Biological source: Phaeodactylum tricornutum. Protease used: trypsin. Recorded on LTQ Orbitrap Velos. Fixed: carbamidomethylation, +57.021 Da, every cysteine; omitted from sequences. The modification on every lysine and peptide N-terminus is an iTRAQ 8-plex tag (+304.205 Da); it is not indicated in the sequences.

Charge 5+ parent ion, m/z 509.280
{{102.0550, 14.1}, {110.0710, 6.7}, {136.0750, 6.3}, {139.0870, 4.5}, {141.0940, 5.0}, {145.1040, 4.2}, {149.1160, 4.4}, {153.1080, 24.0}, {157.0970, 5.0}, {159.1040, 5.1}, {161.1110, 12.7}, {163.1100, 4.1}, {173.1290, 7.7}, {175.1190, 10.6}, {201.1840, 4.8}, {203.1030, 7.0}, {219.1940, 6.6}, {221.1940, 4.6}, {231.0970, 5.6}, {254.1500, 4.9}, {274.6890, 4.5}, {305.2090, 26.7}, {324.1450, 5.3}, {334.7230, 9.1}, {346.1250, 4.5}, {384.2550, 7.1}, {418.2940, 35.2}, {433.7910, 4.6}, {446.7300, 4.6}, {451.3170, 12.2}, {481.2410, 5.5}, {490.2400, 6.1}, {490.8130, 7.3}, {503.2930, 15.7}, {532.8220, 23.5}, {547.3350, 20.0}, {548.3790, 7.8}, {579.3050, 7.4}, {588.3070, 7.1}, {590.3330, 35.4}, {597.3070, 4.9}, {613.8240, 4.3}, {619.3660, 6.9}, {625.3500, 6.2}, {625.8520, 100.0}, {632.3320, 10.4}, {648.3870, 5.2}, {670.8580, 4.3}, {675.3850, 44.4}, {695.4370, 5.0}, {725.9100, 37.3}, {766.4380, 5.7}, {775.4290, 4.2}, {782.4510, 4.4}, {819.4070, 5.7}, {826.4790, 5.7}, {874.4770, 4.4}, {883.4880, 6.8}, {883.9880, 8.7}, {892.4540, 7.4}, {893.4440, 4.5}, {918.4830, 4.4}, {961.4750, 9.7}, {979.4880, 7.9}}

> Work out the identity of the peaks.
175.1190,y1
503.2930,y4
632.3320,y5
532.8220,y6^2
590.3330,y7^2
625.8520,y8^2
675.3850,y9^2
725.9100,y10^2
782.4510,y11^2
883.4880,y13^2
418.2940,b1
547.3350,b2
648.3870,b3
892.4540,b5
979.4880,b6
874.4770,y13-H2O^2
961.4750,b6-H2O
203.1030,int ET-CO
231.0970,int ET
346.1250,int TED
619.3660,int ADK
102.0550,imm. E
305.2090,whole tag
883.9880,y13^2+i

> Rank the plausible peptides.
LETEDSLTVADKESQIR
Probability: 99%

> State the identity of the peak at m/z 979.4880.
m/z 979.4880 is due to b6, that is, the first 6 residues (LETEDS), charge 1+.

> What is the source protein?
Uncharacterized protein (PTTT1_LOCUS34870, A0A8J9SRC8), residues 28 to 44.

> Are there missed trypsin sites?
The enzyme failed to cut after K12, giving a count of 1.

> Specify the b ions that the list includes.
b1, b2, b3, b5 and b6.